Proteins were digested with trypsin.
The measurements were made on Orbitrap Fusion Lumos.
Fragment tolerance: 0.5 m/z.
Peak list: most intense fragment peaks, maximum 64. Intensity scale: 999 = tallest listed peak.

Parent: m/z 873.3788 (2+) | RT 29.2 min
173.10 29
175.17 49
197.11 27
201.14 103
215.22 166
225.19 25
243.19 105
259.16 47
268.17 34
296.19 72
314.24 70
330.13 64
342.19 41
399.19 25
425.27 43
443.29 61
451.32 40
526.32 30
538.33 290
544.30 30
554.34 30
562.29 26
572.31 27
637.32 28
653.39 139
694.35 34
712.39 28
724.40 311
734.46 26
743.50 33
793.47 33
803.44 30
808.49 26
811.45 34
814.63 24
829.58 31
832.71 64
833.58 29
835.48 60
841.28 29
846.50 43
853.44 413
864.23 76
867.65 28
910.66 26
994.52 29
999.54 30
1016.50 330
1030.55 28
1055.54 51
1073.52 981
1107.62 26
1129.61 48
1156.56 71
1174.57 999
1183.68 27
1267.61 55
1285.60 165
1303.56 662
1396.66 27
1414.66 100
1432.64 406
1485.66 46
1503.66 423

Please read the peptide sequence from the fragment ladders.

The precursor appears at m/z 873.3788 with charge 2+; its neutral mass is 1744.743 Da.

From a start of water plus a proton (19.018), the y ions read from the C-terminal end:
y1 175.17: +156.15 = R
y3 451.32: +276.15 = a gap that could be E + F, or E + M(+15.99), or L/I + Y
y4 538.33: +87.01 = S
y5 653.39: +115.06 = D
y6 724.40: +71.01 = A
y7 853.44: +129.04 = E
y8 1016.50: +163.06 = Y
y9 1073.52: +57.02 = G
y10 1174.57: +101.05 = T
y11 1303.56: +128.99 = E
y12 1432.64: +129.08 = E
y13 1503.66: +71.02 = A
Mass difference, last y ion to MH+: 242.09 = a gap that could be E + L/I, or K/Q + N

Reading from the N-terminal end, the b series starts at a proton (1.007):
b2 243.19: +242.18 = a gap that could be E + L/I, or K/Q + N
b3 314.24: +71.05 = A
b4 443.29: +129.05 = E
b5 572.31: +129.02 = E

Result: <gap 242.18>AEETGYEADS<gap 276.15>R, incomplete where a mass is shown.

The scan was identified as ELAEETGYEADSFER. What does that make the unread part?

The gap of 242.18 is EL, calculated 242.127.
The gap of 276.15 is FE, calculated 276.111.
Peptide mass: 1744.743 Da (calculated).

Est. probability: 0.99
Annotation: {"y1": 175.17, "y3": 451.32, "y4": 538.33, "y5": 653.39, "y6": 724.40, "y7": 853.44, "y8": 1016.50, "y9": 1073.52, "y10": 1174.57, "y11": 1303.56, "y12": 1432.64, "y13": 1503.66, "b2": 243.19, "b3": 314.24, "b4": 443.29, "b5": 572.31, "y7-H2O": 835.48, "y8-NH3": 999.54, "y9-H2O": 1055.54, "y10-H2O": 1156.56, "y11-H2O": 1285.60, "y13-H2O": 1485.66, "b2-H2O": 225.19, "b3-H2O": 296.19, "b4-H2O": 425.27, "b5-H2O": 554.34, "b7-H2O": 712.39, "a2": 215.22, "a5": 544.30, "a9": 994.52, "a12": 1267.61, "y12-H2O or a13": 1414.66}